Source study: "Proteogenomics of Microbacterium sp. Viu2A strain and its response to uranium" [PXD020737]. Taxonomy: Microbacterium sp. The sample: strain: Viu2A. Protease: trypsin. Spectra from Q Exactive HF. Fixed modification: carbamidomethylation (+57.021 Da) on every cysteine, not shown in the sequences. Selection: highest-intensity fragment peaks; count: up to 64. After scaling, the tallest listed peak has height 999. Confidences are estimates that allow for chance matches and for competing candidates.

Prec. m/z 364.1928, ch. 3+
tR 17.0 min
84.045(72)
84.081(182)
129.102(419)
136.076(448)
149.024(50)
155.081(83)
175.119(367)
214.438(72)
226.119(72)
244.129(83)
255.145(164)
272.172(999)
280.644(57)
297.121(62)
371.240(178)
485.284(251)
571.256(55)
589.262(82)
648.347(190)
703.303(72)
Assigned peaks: 175.119 = y1+; 272.172 = y2+; 371.240 = y3+; 485.284 = y4+; 648.347 = y5+; 255.145 = y2-NH3+; 297.121 = b3-H2O+; 589.262 = b5-NH3+; 703.303 = b6-NH3+; 244.129 = internal-DK; 84.045 = immonium Q-NH3; 84.081 = immonium K-NH3; 136.076 = immonium Y
Best match: QADKYNVPR
Confidence: 0.99
Modified residues: none
Calculated monoisotopic mass: 1089.5567 Da
Precursor mass error: -0.1 ppm
Bond coverage: 5 of 8
From protein: Elongation factor G (fusA, A0A4Y4B0X9)
Location: 124-132
Measured neutral mass: 1089.557 Da
Residues whose order the peaks leave open: Q1-K4